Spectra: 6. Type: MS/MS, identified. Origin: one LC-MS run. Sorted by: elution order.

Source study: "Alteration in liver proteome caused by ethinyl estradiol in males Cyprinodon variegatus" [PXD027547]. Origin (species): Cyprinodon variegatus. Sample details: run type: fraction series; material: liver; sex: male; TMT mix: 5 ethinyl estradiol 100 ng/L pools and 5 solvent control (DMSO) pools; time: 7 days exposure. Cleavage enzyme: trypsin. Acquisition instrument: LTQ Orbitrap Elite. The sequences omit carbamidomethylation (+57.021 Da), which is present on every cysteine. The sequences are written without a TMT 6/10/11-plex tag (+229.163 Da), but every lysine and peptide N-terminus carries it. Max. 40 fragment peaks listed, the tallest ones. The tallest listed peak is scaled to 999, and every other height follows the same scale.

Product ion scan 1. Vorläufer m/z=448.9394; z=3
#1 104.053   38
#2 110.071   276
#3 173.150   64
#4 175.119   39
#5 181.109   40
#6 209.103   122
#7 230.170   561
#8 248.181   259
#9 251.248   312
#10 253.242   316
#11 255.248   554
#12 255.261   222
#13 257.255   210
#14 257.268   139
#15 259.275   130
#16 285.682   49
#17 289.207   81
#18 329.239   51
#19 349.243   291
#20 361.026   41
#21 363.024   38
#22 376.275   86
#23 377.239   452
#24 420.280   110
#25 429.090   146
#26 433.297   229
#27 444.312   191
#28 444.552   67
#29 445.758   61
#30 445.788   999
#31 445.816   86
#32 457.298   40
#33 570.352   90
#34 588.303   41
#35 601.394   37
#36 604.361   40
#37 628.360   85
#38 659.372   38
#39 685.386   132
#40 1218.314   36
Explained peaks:
ion	m/z
whole tag	230.170
b1	329.239
y1	376.275
y2	433.297
b2	457.298
y5	604.361
b4	628.360
Leading candidate: VQGNLGGGGK
Confidence: good
Alternative assignments: none
PTMs: only the fixed ones
Formula: C52[13C]8H103N15[15N]2O17
Share of listed intensity explained: 16%
From protein: Ganglioside GM2 activator (A0A3Q2DX92)
Residues whose order the peaks leave open: G3-N4

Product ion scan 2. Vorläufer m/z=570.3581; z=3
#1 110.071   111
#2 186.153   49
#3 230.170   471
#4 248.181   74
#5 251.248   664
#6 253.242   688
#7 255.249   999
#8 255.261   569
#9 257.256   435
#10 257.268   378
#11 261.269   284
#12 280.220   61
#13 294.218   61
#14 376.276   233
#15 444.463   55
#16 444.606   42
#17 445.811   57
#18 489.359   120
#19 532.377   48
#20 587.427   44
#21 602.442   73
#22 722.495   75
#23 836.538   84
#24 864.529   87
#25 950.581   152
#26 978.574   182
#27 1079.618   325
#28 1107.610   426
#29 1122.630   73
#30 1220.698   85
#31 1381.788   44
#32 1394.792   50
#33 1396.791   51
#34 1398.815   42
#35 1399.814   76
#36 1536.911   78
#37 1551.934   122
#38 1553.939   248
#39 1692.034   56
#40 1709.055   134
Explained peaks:
ion	m/z
whole tag	230.170
b1++	294.218
y1	376.276
y2	489.359
b1	587.427
y3	602.442
a2	722.495
a3	836.538
b3	864.529
a4	950.581
b4	978.574
a5	1079.618
b5	1107.610
y7	1122.630
b6	1220.698
p	1709.055
Leading candidate: KYNNELLK
Confidence: firm
Alternative assignments: none
PTMs: only the fixed ones
Formula: C70[13C]12H136N15[15N]3O20
Share of listed intensity explained: 33%
From protein: Mitochondrial fission 1 protein (A0A3Q2DXW5)
Residues whose order the peaks leave open: Y2-N3

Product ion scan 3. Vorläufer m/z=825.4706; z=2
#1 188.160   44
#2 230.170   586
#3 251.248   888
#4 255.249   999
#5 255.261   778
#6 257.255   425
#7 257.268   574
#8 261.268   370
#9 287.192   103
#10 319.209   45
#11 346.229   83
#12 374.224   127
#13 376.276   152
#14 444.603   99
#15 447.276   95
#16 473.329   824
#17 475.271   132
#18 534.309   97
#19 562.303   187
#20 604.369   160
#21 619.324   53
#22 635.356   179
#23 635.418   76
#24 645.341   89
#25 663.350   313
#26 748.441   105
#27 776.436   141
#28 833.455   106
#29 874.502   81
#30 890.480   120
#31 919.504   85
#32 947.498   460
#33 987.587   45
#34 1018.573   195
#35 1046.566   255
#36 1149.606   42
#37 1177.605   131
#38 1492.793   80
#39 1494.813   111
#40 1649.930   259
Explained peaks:
ion	m/z
whole tag	230.170
b1	287.192
a2	346.229
b2	374.224
y1	376.276
a3	447.276
y2	473.329
b3	475.271
a4	534.309
b4	562.303
y3	604.369
a5	635.356
b5-H2O	645.341
b5	663.350
a6	748.441
b6	776.436
b7	833.455
y7	874.502
b8	890.480
a9	919.504
b9	947.498
y8	987.587
a10	1018.573
b10	1046.566
a11	1149.606
b11	1177.605
p	1649.930
Leading candidate: GSTSTLGGGVMPK
Confidence: firm
Alternative assignments: none
PTMs: only the fixed ones
Formula: C65[13C]8H126N16[15N]2O22S
Share of listed intensity explained: 53%
From protein: Protein disulfide-isomerase A6 (A0A3Q2C8E9)
Residues whose order the peaks leave open: none

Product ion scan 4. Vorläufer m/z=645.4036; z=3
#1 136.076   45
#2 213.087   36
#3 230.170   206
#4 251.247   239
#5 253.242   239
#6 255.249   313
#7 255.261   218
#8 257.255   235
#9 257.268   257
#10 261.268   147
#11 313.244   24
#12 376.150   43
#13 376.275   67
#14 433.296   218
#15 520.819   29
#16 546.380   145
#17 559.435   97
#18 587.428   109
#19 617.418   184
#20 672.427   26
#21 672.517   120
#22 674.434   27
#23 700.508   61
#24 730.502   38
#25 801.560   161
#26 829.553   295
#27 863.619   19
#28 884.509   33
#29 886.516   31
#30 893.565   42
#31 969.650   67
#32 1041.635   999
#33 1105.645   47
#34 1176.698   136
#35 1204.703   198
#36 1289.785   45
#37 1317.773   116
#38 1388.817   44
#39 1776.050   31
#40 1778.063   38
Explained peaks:
ion	m/z
Y immonium	136.076
int. PD	213.087
whole tag	230.170
int. PDY	376.150
y1	376.275
y2	433.296
y3	546.380
a1	559.435
b1	587.428
y4	617.418
a2	672.517
b2	700.508
y5	730.502
a3	801.560
b3	829.553
y6	893.565
b5	1041.635
y8	1105.645
a6	1176.698
b6	1204.703
a7	1289.785
b7	1317.773
b8	1388.817
Leading candidate: KLEPDYLALGK
Confidence: firm
Alternative assignments: none
PTMs: only the fixed ones
Formula: C82[13C]12H155N16[15N]3O23
Share of listed intensity explained: 64%
From protein: Protein disulfide-isomerase A4 (A0A3Q2CL01)
Residues whose order the peaks leave open: P4-D5

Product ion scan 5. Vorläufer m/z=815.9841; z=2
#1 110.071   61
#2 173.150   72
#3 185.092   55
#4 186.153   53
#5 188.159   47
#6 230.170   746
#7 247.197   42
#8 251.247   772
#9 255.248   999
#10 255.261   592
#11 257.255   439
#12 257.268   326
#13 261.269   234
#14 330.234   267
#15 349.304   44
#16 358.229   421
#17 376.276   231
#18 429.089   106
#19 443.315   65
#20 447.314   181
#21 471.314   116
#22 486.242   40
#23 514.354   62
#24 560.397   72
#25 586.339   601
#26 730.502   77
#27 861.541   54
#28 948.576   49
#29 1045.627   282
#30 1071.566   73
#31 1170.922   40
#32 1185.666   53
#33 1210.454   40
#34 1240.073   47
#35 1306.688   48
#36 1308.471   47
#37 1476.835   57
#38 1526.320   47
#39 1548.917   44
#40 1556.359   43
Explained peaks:
ion	m/z
whole tag	230.170
a1	330.234
b1	358.229
y1	376.276
a2	443.315
y2	447.314
b2	471.314
int. PSMGL	486.242
y3	560.397
b3	586.339
y5	730.502
y6	861.541
y7	948.576
y8	1045.627
b8	1071.566
Leading candidate: QLDPSMGLIAK
Confidence: firm
Alternative assignments: none
PTMs: only the fixed ones
Formula: C67[13C]8H129N15[15N]2O20S
Share of listed intensity explained: 43%
From protein: carnitine O-palmitoyltransferase (A0A3Q2D2D2)
Residues whose order the peaks leave open: G7-L8

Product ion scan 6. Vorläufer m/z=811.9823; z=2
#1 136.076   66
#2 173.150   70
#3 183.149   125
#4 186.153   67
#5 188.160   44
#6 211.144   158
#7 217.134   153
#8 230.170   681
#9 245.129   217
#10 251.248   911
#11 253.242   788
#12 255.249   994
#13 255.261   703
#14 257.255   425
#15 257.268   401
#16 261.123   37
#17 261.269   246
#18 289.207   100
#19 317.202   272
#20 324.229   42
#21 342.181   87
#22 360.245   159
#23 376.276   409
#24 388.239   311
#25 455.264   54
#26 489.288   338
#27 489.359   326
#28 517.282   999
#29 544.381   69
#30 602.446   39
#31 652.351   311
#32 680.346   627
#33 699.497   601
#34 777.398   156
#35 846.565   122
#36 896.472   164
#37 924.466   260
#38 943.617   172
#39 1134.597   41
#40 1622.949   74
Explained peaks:
ion	m/z
Y immonium	136.076
int. PI-CO	183.149
int. PI	211.144
int. PF-CO	217.134
whole tag	230.170
int. PF	245.129
int. YP	261.123
a1	289.207
b1	317.202
int. PII	324.229
int. PFP	342.181
a2	360.245
y1	376.276
b2	388.239
int. PFPI	455.264
a3	489.288
y2	489.359
b3	517.282
y3	602.446
a4	652.351
b4	680.346
y4	699.497
b5	777.398
y5	846.565
a6	896.472
b6	924.466
y6	943.617
b8	1134.597
p	1622.949
Leading candidate: SAEYPFPIIK
Confidence: firm
Alternative assignments: none
PTMs: only the fixed ones
Formula: C73[13C]8H125N13[15N]2O19
Share of listed intensity explained: 60%
From protein: Acyl-CoA dehydrogenase/oxidase N-terminal domain-containing protein (A0A3Q2EBM9)
Residues whose order the peaks leave open: none